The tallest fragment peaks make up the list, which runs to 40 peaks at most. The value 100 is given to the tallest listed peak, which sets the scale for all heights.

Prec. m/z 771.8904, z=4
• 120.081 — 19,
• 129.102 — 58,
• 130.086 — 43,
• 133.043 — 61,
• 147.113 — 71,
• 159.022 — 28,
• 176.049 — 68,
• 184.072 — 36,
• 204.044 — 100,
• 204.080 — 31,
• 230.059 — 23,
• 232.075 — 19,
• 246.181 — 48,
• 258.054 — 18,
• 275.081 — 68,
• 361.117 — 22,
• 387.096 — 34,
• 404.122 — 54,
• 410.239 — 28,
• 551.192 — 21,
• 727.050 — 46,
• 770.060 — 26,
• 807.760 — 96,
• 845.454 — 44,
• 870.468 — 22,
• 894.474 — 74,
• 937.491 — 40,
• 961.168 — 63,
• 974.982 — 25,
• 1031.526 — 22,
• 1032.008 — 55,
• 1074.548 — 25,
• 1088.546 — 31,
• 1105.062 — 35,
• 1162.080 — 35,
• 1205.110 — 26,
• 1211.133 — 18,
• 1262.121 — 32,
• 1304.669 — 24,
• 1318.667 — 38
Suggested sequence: [Carbamyl]-C[Carbamidomethyl]AEFILEHGRNEEGIFRLPGQDNLVK
Estimated confidence: 90%
Modifications: carbamylation on the N-terminus and carbamidomethylation on C1
Theoretical neutral mass: 3083.5247 Da
Precursor mass error: +2.5 ppm
Explained intensity: 64%
Cleavages seen: 10 of 25
Source protein: Rho GTPase-activating protein 25 (ARHGAP25, P42331)
Location: 183-208
Precursor neutral mass: 3083.532 Da
Residues whose order the peaks leave open: H8-L18, P19-L24
Fragment assignments:
Imm-F: 120.081
y1-18: 129.102
y1-17: 130.086
Imm-C(cam): 133.043
y1: 147.113
a1: 176.049
b1: 204.044
y2: 246.181
b2: 275.081
b3: 404.122
b4: 551.192
y19(3+): 727.050
y20(3+): 770.060
y21(3+): 807.760
y22(3+): 845.454
y8: 870.468
y23(3+): 894.474
y24(3+): 937.491
y25(3+): 961.168
y21(2+): 1211.133

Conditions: Taxonomy: Homo sapiens. The sample: clinical group: histologically normal; time: adult; material: natural killer cells; extract: basic reversed-phase peptide fractionation; method: basic reversed-phase fractionation, LTQ Orbitrap Elite; fraction: 17. Enzyme: trypsin. Fragmentation method: HCD.